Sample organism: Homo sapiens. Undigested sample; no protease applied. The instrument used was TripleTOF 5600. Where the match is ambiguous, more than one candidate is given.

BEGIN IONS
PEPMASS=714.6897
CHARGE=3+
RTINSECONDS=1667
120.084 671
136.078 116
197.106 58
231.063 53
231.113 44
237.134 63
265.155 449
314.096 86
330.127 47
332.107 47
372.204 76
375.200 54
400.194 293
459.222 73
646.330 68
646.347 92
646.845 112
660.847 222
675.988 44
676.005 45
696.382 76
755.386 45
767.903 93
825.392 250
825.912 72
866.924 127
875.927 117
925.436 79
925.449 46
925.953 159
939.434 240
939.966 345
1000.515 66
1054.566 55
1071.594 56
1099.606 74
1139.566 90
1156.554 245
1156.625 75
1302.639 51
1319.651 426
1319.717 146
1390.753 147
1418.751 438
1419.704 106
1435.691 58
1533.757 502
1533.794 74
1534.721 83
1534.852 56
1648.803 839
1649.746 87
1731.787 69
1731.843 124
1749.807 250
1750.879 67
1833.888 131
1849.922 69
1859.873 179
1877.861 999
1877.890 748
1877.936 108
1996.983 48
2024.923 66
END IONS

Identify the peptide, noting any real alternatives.
- GRGEPRFISVGYVDDTQFV (confidence 0.99)

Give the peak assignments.
136.078,b3^2+
197.106,b2-NH3
265.155,y2
314.096,int. DDT-H2O
330.127,int. VDD
332.107,int. DDT
375.200,y3-H2O
400.194,b4
866.924,b16-NH3^2+
1000.515,b9
1099.606,b10
1156.625,b11
1302.639,b12-NH3
1390.753,a13
1418.751,b13
1533.794,b14
1648.803,b15
1731.843,b16-H2O
1849.922,a17
1859.873,b17-H2O
1877.936,b17

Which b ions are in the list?
b3, b4, b9, b10, b11, b13, b14, b15 and b17.